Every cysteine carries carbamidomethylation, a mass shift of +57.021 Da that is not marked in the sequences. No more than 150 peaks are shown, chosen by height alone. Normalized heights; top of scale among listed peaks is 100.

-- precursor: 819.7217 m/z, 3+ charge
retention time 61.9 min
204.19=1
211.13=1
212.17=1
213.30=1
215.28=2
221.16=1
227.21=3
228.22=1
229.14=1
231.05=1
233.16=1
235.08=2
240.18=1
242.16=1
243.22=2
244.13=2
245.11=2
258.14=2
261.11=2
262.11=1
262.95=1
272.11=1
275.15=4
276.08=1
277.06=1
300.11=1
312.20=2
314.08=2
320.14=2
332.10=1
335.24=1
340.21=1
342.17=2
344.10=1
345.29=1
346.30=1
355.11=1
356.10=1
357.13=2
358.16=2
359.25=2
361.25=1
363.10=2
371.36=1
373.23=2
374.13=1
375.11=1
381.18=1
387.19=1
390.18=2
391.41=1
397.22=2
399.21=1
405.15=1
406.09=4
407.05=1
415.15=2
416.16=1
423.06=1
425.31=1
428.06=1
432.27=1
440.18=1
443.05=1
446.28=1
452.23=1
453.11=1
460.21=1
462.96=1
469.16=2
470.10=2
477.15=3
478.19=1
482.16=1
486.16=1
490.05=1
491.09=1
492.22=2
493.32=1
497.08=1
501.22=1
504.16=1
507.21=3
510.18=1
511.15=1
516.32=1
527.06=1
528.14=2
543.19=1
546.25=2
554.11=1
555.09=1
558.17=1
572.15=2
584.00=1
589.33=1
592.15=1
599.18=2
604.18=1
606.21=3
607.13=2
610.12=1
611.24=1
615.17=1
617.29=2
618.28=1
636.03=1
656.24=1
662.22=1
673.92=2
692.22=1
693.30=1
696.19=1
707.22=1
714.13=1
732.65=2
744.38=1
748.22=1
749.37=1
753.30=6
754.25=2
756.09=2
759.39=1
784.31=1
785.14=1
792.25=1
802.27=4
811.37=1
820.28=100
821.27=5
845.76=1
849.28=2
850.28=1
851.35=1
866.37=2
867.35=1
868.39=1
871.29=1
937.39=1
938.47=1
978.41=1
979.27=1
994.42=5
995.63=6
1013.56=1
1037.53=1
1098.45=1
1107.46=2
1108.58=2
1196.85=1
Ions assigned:
- 406.09: y3 +ACR
- 477.15: y4 +A
- 606.21: y5 +E
- 753.30: y6 +F
- 866.37: y7 +L
- 937.39: y8 +A
- 994.42: y9 +G
- 1107.46: y10 +L
- 363.10: b3 +QAY
- 510.18: b4 +F
- 978.41: b8
- 492.22: b4-H2O
- 407.05: y3 isotope
- 478.19: y4 isotope
- 754.25: y6 isotope
- 867.35: y7 isotope
Peptide: QAYFPEIEDEQLGALFEAACR, 0.99
Modifications: only the fixed ones; Theoretical neutral mass: 2456.1318 Da; Error: +4.7 ppm; Backbone bonds with an ion: 11 of 20; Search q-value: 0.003; From protein: Uncharacterized protein YfjC (yfjC, O31556); Protein positions: 29-49; Taxon: Bacillus subtilis; Measured neutral mass: 2456.143 Da; Order not fixed by the main ion series: Q1-Y3, P5-E8, D9-Q11, A19-R21

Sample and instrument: Sampled organism(s): Bacillus subtilis subsp. subtilis NCIB 3610 = ATCC 6051 = DSM 10. Conditions of this sample: strain: NCIB 3610; material: pellicle biofilm cells; time: 32 h. Protease: trypsin. The peptide ions were fragmented by HCD. The fragment scans are low resolution (about ±0.5 m/z).